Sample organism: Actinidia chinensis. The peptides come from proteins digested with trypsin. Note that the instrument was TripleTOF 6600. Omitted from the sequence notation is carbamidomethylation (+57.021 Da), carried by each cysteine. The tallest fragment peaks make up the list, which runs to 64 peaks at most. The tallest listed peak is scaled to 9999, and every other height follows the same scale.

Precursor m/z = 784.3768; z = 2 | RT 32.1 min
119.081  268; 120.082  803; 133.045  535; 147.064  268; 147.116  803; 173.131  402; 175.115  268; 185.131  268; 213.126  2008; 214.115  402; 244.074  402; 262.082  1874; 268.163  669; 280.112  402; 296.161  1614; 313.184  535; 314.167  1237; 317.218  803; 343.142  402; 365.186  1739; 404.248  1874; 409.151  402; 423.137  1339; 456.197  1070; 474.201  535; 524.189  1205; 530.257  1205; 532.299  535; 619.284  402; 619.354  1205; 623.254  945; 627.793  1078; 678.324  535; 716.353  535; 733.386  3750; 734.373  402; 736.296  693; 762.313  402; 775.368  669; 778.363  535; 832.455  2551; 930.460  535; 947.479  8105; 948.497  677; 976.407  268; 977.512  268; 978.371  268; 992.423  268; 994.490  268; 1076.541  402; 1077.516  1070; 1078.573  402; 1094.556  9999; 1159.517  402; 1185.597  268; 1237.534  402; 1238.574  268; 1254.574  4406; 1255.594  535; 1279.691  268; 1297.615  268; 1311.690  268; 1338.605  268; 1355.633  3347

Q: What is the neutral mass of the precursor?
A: M = (m/z − 1.00728) × 2 = 1566.739 Da.

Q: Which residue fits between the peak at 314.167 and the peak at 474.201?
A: The residue matching the gap of 160.034 is cysteine (C) with carbamidomethylation, residue mass 160.031.

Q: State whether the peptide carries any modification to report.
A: Yes, namely acetylation on the N-terminus.

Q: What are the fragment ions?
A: 120.08 (immonium F), 185.13 (a2), 213.13 (b2), 296.16 (b3-H2O), 314.17 (b3), 317.22 (y3), 404.25 (y4), 409.15 (internal TCF), 423.14 (internal CFD), 456.20 (b4-H2O), 474.20 (b4), 532.30 (y5), 619.28 (y11-NH3++), 627.79 (y11++), 678.32 (y12++), 716.35 (y7-NH3), 733.39 (y7), 736.30 (b6), 775.37 (prec-H2O++), 832.46 (y8), 930.46 (y9-NH3), 947.48 (y9), 1076.54 (y10-H2O), 1077.52 (y10-NH3), 1094.56 (y10), 1237.53 (y11-NH3), 1254.57 (y11), 1338.61 (y12-NH3), 1355.63 (y12)

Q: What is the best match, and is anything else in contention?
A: (ac)-AVTCFDVNSQSGLK
Estimated confidence: 0.99

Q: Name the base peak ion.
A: What appears at m/z 1094.556 is y10, namely the last 10 residues (FDVNSQSGLK), charge 1+.